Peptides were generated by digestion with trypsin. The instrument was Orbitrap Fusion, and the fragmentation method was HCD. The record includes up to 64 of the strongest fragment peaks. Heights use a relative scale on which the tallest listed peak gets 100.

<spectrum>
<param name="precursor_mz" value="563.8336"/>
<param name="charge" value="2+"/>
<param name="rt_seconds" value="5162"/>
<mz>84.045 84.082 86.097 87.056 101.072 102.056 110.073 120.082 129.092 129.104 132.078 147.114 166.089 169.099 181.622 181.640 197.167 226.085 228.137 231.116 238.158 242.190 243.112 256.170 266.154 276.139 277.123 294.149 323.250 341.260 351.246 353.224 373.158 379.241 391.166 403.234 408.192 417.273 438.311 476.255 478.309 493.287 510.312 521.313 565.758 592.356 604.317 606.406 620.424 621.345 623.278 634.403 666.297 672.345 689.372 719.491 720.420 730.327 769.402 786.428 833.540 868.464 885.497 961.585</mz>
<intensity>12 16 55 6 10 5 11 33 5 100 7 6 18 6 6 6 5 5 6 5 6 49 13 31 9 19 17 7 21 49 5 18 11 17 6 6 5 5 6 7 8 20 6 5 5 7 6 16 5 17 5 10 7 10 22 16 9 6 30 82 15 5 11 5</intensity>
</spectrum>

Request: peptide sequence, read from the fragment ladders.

With m/z 563.8336 and charge 2+, the precursor has a neutral mass of 1125.653 Da.

y series, C-terminal residue first, counted from water plus a proton (19.018):
y1 166.089: +147.071 = F
y2 294.149: +128.060 = Q
y3 408.192: +114.043 = N
y? 689.372: +281.180 = residues not identified by this step
y? 786.428: +97.056 = P
y? 885.497: +99.069 = V
Last y ion to MH+: 241.16 = a mass that would fit K + L/I

b ladder (N-terminus first), start = proton (1.007):
b2 242.190: +241.183 = a mass that would fit K + L/I
b3 341.260: +99.070 = V
b4 438.311: +97.051 = P
b6 606.406: +168.095 = a mass that would fit A + P
b7 719.491: +113.085 = L/I
b8 833.540: +114.049 = N
Final b -> MH+ less water: 275.11 = a mass that would fit F + Q, or M(+15.99) + Q

So far the sequence reads (241.183 Da)VP(168.095 Da)LNQF, with masses in place of the unread parts. Read L as L or I.

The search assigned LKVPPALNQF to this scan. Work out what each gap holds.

241.183 Da is LK, whose residues add up to 241.179.
168.095 Da is PA, whose residues add up to 168.090.
Calculated mass 1125.655 Da; observed 1125.653 Da.

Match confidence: 99%
Assigned peaks:
Imm-Q-17	84.05
Imm-K-17	84.08
Imm-L/I	86.10
Imm-N	87.06
Imm-Q	101.07
Imm-F	120.08
y1	166.09
internal PA	169.10
internal LN	228.14
b2	242.19
internal NQ	243.11
internal PPA	266.15
y2-18	276.14
y2-17	277.12
y2	294.15
b3-18	323.25
b3	341.26
b7-18^2	351.25
internal PPAL	379.24
y3-17	391.17
y3	408.19
b8^2	417.27
b4	438.31
internal PPALN	493.29
b6	606.41
internal PPALNQ	621.35
y6-17	672.35
y6	689.37
b7	719.49
y7-17	769.40
y7	786.43
b8	833.54
y8-17	868.46
y8	885.50